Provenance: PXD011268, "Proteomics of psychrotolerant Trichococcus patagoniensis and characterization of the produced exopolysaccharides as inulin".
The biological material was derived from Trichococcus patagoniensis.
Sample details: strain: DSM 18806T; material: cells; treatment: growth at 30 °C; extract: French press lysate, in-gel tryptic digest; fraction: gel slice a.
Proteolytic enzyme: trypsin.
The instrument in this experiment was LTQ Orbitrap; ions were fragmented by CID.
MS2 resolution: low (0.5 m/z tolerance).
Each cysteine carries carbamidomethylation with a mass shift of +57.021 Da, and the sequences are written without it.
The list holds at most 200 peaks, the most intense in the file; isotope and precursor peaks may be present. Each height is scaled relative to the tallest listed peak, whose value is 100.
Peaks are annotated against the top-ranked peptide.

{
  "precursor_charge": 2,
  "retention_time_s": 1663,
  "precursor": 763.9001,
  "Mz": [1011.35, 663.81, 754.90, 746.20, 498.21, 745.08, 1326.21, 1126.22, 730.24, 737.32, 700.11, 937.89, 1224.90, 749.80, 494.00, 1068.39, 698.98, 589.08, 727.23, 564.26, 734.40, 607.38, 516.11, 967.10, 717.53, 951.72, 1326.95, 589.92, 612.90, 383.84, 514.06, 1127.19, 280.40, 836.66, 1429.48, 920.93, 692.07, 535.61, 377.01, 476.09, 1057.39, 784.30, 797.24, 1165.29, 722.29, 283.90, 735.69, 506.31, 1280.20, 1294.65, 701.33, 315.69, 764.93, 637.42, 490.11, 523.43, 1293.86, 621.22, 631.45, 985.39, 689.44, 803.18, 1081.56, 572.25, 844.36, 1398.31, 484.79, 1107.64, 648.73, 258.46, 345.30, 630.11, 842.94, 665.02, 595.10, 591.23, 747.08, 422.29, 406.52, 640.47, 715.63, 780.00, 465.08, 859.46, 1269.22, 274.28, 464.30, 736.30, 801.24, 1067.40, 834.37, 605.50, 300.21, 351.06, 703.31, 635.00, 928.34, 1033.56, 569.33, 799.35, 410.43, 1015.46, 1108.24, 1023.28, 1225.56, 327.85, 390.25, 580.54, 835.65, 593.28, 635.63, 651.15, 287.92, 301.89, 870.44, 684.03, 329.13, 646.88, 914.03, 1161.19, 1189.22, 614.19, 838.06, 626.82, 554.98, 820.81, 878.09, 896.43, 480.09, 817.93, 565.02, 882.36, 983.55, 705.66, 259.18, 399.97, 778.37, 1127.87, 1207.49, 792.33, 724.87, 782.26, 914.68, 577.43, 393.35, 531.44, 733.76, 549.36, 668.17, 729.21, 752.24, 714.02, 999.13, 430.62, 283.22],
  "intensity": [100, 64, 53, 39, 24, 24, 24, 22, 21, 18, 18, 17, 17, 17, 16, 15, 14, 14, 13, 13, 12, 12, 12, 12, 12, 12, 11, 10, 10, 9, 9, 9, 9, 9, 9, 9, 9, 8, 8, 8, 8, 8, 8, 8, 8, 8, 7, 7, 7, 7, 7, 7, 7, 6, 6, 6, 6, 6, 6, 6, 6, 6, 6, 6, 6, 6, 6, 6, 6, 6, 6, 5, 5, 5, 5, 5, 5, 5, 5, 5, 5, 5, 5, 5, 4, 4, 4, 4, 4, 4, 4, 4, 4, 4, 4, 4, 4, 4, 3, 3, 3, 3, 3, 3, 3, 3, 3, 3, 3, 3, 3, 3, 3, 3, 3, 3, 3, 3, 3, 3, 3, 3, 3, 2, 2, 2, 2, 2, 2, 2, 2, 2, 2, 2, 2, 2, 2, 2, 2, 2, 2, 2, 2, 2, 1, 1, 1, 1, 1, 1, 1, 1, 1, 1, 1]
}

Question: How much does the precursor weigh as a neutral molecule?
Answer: 1525.786 Da. Working: subtract the proton mass 1.00728 from the m/z, then multiply by 2.

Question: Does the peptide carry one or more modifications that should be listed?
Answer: None.

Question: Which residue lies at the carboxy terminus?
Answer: K, that is, lysine.

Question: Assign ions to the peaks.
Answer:
283.90 b3-H2O
301.89 b3
476.09 y4-H2O
494.00 y4
498.21 b5-H2O
516.11 b5
595.10 b6-H2O
663.81 y12++
730.24 y6
754.90 precursor-H2O++
797.24 b8
1011.35 y9
1015.46 b10-H2O
1126.22 y10
1127.19 y10 13C
1207.49 y11-H2O
1225.56 y11

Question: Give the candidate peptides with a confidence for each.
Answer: TVTVDPALVHEMSK
ID confidence: secure

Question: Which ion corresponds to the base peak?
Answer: m/z 1011.35 is labelled y9, which refers to the last 9 residues (PALVHEMSK), charge 1+.

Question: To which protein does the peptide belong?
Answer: Phosphoglucomutase (C8U37_106131, A0A2T5IMG8), residues 217 to 230.

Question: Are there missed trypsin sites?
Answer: Missed cleavages: none.